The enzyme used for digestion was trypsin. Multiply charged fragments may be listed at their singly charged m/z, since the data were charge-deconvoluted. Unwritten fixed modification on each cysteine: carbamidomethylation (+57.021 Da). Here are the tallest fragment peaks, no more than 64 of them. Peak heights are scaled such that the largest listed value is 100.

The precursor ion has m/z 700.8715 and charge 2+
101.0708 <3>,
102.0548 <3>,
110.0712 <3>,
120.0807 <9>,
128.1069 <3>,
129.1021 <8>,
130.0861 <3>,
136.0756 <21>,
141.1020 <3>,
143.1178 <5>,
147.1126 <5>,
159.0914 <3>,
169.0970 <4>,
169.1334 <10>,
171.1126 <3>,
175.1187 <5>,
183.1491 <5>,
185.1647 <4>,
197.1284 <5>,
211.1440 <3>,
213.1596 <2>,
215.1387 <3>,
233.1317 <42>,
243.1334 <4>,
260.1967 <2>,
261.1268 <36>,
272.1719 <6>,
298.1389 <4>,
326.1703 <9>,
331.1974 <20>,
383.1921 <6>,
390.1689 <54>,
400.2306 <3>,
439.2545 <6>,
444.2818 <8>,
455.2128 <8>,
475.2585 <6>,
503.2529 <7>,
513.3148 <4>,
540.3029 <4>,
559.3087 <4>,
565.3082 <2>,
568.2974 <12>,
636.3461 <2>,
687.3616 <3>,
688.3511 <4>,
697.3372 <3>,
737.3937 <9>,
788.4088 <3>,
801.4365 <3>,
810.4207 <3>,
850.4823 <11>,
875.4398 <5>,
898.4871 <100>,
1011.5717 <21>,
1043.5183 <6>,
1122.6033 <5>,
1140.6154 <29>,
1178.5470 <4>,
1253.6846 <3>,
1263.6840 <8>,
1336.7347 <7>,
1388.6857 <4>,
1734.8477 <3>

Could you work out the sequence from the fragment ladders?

A neutral mass of 1399.728 Da follows from the precursor at m/z 700.8715 with charge 2+.

Start at 19.018 (water plus a proton) and follow the y series from the C-terminus:
y1 147.1126: +128.0948 = K
y3 331.1974: +184.0848 = possibly P + S
y4 444.2818: +113.0844 = L/I
y5 559.3087: +115.0269 = D
y6 688.3511: +129.0424 = E
y7 801.4365: +113.0854 = L/I
y8 898.4871: +97.0506 = P
y9 1011.5717: +113.0846 = L/I
y10 1140.6154: +129.0437 = a gap consistent with E
MH+ - last y ion: 260.12 = possibly L/I + M(+15.99), or P + Y

b series from the N-terminal end, starting value H+ (1.007):
b2 261.1268: +260.1195 = possibly L/I + M(+15.99), or P + Y
b3 390.1689: +129.0421 = a gap consistent with E
b4 503.2529: +113.0840 = L/I

The steps fix {260.1195}{129.0421}LPLEDL{184.0848}K, where a mass stands for residues that they leave open. L stands for leucine or isoleucine, which have the same mass.

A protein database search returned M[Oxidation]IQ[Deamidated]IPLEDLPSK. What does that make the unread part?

The gap of 260.1195 is M[Oxidation]I, calculated 260.119.
The gap of 129.0421 is Q[Deamidated], calculated 129.043.
The gap of 184.0848 is PS, calculated 184.085.
Calculated mass 1399.727 Da; observed 1399.728 Da.

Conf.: confident
Fragment matches: 147.1126 -> y1 +K, 331.1974 -> y3 +PS, 444.2818 -> y4 +L, 559.3087 -> y5 +D, 688.3511 -> y6 +E, 801.4365 -> y7 +L, 898.4871 -> y8 +P, 1011.5717 -> y9 +I, 1140.6154 -> y10 +Q[Deamidated], 261.1268 -> b2 +M[Oxidation]I, 390.1689 -> b3 +Q[Deamidated], 503.2529 -> b4 +I, 129.1021 -> y1-H2O, 130.0861 -> y1-NH3, 1122.6033 -> y10-H2O, 197.1284 -> b2-CH4SO, 326.1703 -> b3-CH4SO, 439.2545 -> b4-CH4SO, 233.1317 -> a2, 475.2585 -> a4, 183.1491 -> internal IP-CO, 211.1440 -> internal IP, 215.1387 -> internal IQ[Deamidated]-CO, 243.1334 -> internal IQ[Deamidated], 455.2128 -> internal PLED, 568.2974 -> internal PLEDL, 102.0548 -> imm. E